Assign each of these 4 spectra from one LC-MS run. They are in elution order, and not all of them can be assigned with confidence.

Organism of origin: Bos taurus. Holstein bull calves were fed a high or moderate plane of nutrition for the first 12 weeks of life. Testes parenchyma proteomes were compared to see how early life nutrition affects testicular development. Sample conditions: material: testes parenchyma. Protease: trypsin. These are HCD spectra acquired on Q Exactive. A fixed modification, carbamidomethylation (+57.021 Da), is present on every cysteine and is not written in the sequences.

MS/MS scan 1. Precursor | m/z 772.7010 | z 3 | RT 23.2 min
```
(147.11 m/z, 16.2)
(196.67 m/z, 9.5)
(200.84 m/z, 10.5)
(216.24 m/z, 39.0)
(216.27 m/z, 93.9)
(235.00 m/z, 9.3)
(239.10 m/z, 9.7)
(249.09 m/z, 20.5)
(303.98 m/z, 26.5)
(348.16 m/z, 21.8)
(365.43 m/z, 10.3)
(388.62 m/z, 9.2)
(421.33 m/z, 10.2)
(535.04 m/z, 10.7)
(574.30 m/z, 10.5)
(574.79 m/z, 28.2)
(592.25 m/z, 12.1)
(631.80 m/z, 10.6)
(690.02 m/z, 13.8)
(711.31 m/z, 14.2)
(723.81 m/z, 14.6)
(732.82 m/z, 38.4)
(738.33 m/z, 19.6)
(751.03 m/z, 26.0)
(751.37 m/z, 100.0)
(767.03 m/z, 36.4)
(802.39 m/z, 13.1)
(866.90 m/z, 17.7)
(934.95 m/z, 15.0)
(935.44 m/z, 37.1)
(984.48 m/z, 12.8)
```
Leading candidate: TM[Oxidation]VVHEKPDDLGRGGN[Deamidated]EESTK
Estimated confidence: more likely than not
Matched peaks:
```
(147.11 m/z, 16.2) y1
(196.67 m/z, 9.5) ?
(200.84 m/z, 10.5) ?
(216.24 m/z, 39.0) ?
(216.27 m/z, 93.9) ?
(235.00 m/z, 9.3) ?
(239.10 m/z, 9.7) ?
(249.09 m/z, 20.5) b2
(303.98 m/z, 26.5) ?
(348.16 m/z, 21.8) b3
(365.43 m/z, 10.3) ?
(388.62 m/z, 9.2) ?
(421.33 m/z, 10.2) ?
(535.04 m/z, 10.7) ?
(574.30 m/z, 10.5) ?
(574.79 m/z, 28.2) y11 2+
(592.25 m/z, 12.1) ?
(631.80 m/z, 10.6) ?
(690.02 m/z, 13.8) ?
(711.31 m/z, 14.2) ?
(723.81 m/z, 14.6) ?
(732.82 m/z, 38.4) ?
(738.33 m/z, 19.6) y14 2+
(751.03 m/z, 26.0) ?
(751.37 m/z, 100.0) precursor-CH4SO 3+
(767.03 m/z, 36.4) precursor-NH3 3+
(802.39 m/z, 13.1) y15 2+
(866.90 m/z, 17.7) y16 2+
(934.95 m/z, 15.0) ?
(935.44 m/z, 37.1) y17 2+
(984.48 m/z, 12.8) ?
```

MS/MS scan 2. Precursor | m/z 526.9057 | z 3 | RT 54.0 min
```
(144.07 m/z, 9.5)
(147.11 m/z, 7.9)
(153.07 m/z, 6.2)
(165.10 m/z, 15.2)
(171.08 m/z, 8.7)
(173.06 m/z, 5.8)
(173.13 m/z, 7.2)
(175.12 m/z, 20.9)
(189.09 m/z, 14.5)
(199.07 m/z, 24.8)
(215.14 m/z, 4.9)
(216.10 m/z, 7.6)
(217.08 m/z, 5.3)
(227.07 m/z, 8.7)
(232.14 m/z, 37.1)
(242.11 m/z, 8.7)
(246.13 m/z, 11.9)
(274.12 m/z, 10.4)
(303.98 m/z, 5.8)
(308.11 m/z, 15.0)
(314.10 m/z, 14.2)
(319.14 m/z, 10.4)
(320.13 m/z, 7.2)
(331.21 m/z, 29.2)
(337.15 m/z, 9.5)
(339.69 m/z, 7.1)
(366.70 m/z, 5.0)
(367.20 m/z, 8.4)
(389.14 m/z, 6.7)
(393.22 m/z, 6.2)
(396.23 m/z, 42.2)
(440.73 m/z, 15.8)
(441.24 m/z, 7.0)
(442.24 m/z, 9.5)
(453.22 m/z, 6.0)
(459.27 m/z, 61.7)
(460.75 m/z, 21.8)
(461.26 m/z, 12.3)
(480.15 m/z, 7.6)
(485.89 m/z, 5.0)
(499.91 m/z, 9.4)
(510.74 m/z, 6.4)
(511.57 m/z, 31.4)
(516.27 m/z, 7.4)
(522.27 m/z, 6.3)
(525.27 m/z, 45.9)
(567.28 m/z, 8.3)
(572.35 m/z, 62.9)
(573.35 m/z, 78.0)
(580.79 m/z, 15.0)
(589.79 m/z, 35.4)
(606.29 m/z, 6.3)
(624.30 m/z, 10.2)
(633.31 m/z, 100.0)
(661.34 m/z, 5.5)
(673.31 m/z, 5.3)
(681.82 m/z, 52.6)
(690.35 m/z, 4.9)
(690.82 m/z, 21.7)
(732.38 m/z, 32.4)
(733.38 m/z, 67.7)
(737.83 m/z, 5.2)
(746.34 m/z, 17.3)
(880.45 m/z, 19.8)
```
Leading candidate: DTD[Dehydrated]SEEEIREAFR
Estimated confidence: about even
Runners-up: DTDS[Dehydrated]EEEIREAFR (less likely); DTDSE[Dehydrated]EEIREAFR (less likely); DT[Dehydrated]DSEEEIREAFR (less likely)
These differ only in where the modification sits.
Matched peaks, taking the likeliest candidate:
```
(144.07 m/z, 9.5) ?
(147.11 m/z, 7.9) ?
(153.07 m/z, 6.2) ?
(165.10 m/z, 15.2) ?
(171.08 m/z, 8.7) ?
(173.06 m/z, 5.8) ?
(173.13 m/z, 7.2) ?
(175.12 m/z, 20.9) y1
(189.09 m/z, 14.5) a2
(199.07 m/z, 24.8) b2-H2O
(215.14 m/z, 4.9) ?
(216.10 m/z, 7.6) ?
(217.08 m/z, 5.3) b2
(227.07 m/z, 8.7) ?
(232.14 m/z, 37.1) ?
(242.11 m/z, 8.7) ?
(246.13 m/z, 11.9) ?
(274.12 m/z, 10.4) ?
(303.98 m/z, 5.8) ?
(308.11 m/z, 15.0) ?
(314.10 m/z, 14.2) b3
(319.14 m/z, 10.4) ?
(320.13 m/z, 7.2) ?
(331.21 m/z, 29.2) ?
(337.15 m/z, 9.5) ?
(339.69 m/z, 7.1) y5 2+
(366.70 m/z, 5.0) ?
(367.20 m/z, 8.4) ?
(389.14 m/z, 6.7) ?
(393.22 m/z, 6.2) y3
(396.23 m/z, 42.2) y6 2+
(440.73 m/z, 15.8) ?
(441.24 m/z, 7.0) ?
(442.24 m/z, 9.5) ?
(453.22 m/z, 6.0) ?
(459.27 m/z, 61.7) ?
(460.75 m/z, 21.8) y7 2+
(461.26 m/z, 12.3) ?
(480.15 m/z, 7.6) ?
(485.89 m/z, 5.0) ?
(499.91 m/z, 9.4) ?
(510.74 m/z, 6.4) ?
(511.57 m/z, 31.4) ?
(516.27 m/z, 7.4) y8-H2O 2+
(522.27 m/z, 6.3) y4
(525.27 m/z, 45.9) y8 2+
(567.28 m/z, 8.3) ?
(572.35 m/z, 62.9) ?
(573.35 m/z, 78.0) ?
(580.79 m/z, 15.0) y9-H2O 2+
(589.79 m/z, 35.4) y9 2+
(606.29 m/z, 6.3) ?
(624.30 m/z, 10.2) y10-H2O 2+
(633.31 m/z, 100.0) y10 2+
(661.34 m/z, 5.5) y5-NH3
(673.31 m/z, 5.3) y11-NH3 2+
(681.82 m/z, 52.6) y11 2+
(690.35 m/z, 4.9) ?
(690.82 m/z, 21.7) ?
(732.38 m/z, 32.4) ?
(733.38 m/z, 67.7) ?
(737.83 m/z, 5.2) ?
(746.34 m/z, 17.3) ?
(880.45 m/z, 19.8) ?
```

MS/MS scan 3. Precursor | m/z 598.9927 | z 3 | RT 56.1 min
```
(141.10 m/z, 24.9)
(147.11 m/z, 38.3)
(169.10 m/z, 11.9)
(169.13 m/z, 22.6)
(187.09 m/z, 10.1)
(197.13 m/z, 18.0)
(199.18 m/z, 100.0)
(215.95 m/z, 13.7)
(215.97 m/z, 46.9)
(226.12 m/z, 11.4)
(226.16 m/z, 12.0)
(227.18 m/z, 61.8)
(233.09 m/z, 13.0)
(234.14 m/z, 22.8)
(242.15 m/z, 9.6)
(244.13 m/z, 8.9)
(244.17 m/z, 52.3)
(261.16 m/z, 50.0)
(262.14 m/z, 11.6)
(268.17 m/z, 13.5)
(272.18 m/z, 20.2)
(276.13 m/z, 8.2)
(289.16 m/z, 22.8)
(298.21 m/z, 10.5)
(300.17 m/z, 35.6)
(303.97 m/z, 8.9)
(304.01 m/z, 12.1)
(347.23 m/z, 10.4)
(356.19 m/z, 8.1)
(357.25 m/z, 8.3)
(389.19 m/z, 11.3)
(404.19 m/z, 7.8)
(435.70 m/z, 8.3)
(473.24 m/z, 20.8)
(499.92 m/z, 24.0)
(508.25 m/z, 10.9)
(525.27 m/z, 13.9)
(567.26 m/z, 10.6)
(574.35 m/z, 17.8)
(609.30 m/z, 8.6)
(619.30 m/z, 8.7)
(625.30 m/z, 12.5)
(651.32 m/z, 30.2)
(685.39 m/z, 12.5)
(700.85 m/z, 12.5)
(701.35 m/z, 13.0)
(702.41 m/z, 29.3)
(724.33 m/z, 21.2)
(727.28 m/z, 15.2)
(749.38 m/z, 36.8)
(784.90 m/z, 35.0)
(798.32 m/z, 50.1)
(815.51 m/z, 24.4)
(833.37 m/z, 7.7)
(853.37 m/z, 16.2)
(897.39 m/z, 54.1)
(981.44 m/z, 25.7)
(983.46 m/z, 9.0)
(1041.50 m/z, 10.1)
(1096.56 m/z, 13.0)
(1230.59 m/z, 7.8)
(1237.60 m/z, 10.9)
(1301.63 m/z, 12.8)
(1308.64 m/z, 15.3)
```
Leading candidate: LIAPVAEEETRIPN[Deamidated]NK
Estimated confidence: more likely than not
Runners-up: LIAPVAEEETRIPNN[Deamidated]K (less likely)
These differ only in where the modification sits.
Matched peaks, taking the likeliest candidate:
```
(141.10 m/z, 24.9) ?
(147.11 m/z, 38.3) y1
(169.10 m/z, 11.9) ?
(169.13 m/z, 22.6) ?
(187.09 m/z, 10.1) ?
(197.13 m/z, 18.0) ?
(199.18 m/z, 100.0) a2
(215.95 m/z, 13.7) ?
(215.97 m/z, 46.9) ?
(226.12 m/z, 11.4) ?
(226.16 m/z, 12.0) ?
(227.18 m/z, 61.8) b2
(233.09 m/z, 13.0) ?
(234.14 m/z, 22.8) ?
(242.15 m/z, 9.6) ?
(244.13 m/z, 8.9) y2-NH3
(244.17 m/z, 52.3) ?
(261.16 m/z, 50.0) y2
(262.14 m/z, 11.6) ?
(268.17 m/z, 13.5) internal APV
(272.18 m/z, 20.2) ?
(276.13 m/z, 8.2) ?
(289.16 m/z, 22.8) ?
(298.21 m/z, 10.5) b3
(300.17 m/z, 35.6) ?
(303.97 m/z, 8.9) ?
(304.01 m/z, 12.1) ?
(347.23 m/z, 10.4) ?
(356.19 m/z, 8.1) ?
(357.25 m/z, 8.3) ?
(389.19 m/z, 11.3) ?
(404.19 m/z, 7.8) ?
(435.70 m/z, 8.3) ?
(473.24 m/z, 20.8) y4
(499.92 m/z, 24.0) y13 3+
(508.25 m/z, 10.9) ?
(525.27 m/z, 13.9) ?
(567.26 m/z, 10.6) ?
(574.35 m/z, 17.8) ?
(609.30 m/z, 8.6) ?
(619.30 m/z, 8.7) ?
(625.30 m/z, 12.5) ?
(651.32 m/z, 30.2) y11 2+
(685.39 m/z, 12.5) ?
(700.85 m/z, 12.5) y12 2+
(701.35 m/z, 13.0) y12 2+ isotope
(702.41 m/z, 29.3) ?
(724.33 m/z, 21.2) ?
(727.28 m/z, 15.2) ?
(749.38 m/z, 36.8) y13 2+
(784.90 m/z, 35.0) y14 2+
(798.32 m/z, 50.1) ?
(815.51 m/z, 24.4) ?
(833.37 m/z, 7.7) ?
(853.37 m/z, 16.2) ?
(897.39 m/z, 54.1) ?
(981.44 m/z, 25.7) ?
(983.46 m/z, 9.0) ?
(1041.50 m/z, 10.1) ?
(1096.56 m/z, 13.0) ?
(1230.59 m/z, 7.8) y10
(1237.60 m/z, 10.9) ?
(1301.63 m/z, 12.8) y11
(1308.64 m/z, 15.3) ?
```

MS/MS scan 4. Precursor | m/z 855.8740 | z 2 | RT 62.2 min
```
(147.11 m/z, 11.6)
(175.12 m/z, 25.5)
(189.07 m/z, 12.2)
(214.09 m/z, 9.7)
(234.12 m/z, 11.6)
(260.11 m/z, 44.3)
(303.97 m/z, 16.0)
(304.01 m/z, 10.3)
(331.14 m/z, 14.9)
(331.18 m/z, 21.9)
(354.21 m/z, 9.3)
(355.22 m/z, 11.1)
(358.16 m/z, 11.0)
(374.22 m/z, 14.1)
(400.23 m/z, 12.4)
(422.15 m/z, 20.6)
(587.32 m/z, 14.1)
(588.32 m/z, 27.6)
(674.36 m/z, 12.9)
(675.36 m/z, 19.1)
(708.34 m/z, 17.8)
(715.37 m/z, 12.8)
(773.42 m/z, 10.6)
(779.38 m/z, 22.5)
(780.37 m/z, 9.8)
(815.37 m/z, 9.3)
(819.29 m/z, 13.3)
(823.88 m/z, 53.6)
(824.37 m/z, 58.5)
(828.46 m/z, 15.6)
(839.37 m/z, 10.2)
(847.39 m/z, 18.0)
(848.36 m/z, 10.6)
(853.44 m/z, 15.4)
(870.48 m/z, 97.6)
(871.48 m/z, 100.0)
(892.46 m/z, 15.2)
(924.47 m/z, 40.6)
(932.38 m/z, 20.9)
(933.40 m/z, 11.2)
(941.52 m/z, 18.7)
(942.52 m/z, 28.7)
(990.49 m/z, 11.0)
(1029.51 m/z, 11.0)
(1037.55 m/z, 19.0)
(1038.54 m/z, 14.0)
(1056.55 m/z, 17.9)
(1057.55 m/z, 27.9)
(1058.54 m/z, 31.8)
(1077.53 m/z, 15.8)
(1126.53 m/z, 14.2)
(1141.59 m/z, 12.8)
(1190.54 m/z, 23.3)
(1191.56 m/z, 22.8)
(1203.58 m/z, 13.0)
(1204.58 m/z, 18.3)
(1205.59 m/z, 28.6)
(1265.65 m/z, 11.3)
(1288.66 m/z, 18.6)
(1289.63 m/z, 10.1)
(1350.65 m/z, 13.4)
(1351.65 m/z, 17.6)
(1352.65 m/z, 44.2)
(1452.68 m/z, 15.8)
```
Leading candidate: N[Deamidated]FCVCHLATGDM[Oxidation]LR
Estimated confidence: about even
Matched peaks:
```
(147.11 m/z, 11.6) ?
(175.12 m/z, 25.5) y1
(189.07 m/z, 12.2) ?
(214.09 m/z, 9.7) ?
(234.12 m/z, 11.6) ?
(260.11 m/z, 44.3) ?
(303.97 m/z, 16.0) ?
(304.01 m/z, 10.3) ?
(331.14 m/z, 14.9) ?
(331.18 m/z, 21.9) ?
(354.21 m/z, 9.3) ?
(355.22 m/z, 11.1) ?
(358.16 m/z, 11.0) ?
(374.22 m/z, 14.1) ?
(400.23 m/z, 12.4) ?
(422.15 m/z, 20.6) ?
(587.32 m/z, 14.1) ?
(588.32 m/z, 27.6) ?
(674.36 m/z, 12.9) ?
(675.36 m/z, 19.1) ?
(708.34 m/z, 17.8) y6
(715.37 m/z, 12.8) ?
(773.42 m/z, 10.6) ?
(779.38 m/z, 22.5) y7
(780.37 m/z, 9.8) ?
(815.37 m/z, 9.3) ?
(819.29 m/z, 13.3) b6
(823.88 m/z, 53.6) ?
(824.37 m/z, 58.5) ?
(828.46 m/z, 15.6) y8-CH4SO
(839.37 m/z, 10.2) ?
(847.39 m/z, 18.0) ?
(848.36 m/z, 10.6) ?
(853.44 m/z, 15.4) ?
(870.48 m/z, 97.6) ?
(871.48 m/z, 100.0) ?
(892.46 m/z, 15.2) y8
(924.47 m/z, 40.6) ?
(932.38 m/z, 20.9) b7
(933.40 m/z, 11.2) ?
(941.52 m/z, 18.7) ?
(942.52 m/z, 28.7) ?
(990.49 m/z, 11.0) ?
(1029.51 m/z, 11.0) y9
(1037.55 m/z, 19.0) ?
(1038.54 m/z, 14.0) ?
(1056.55 m/z, 17.9) ?
(1057.55 m/z, 27.9) ?
(1058.54 m/z, 31.8) ?
(1077.53 m/z, 15.8) ?
(1126.53 m/z, 14.2) ?
(1141.59 m/z, 12.8) ?
(1190.54 m/z, 23.3) ?
(1191.56 m/z, 22.8) ?
(1203.58 m/z, 13.0) ?
(1204.58 m/z, 18.3) ?
(1205.59 m/z, 28.6) ?
(1265.65 m/z, 11.3) ?
(1288.66 m/z, 18.6) ?
(1289.63 m/z, 10.1) ?
(1350.65 m/z, 13.4) ?
(1351.65 m/z, 17.6) ?
(1352.65 m/z, 44.2) ?
(1452.68 m/z, 15.8) ?
```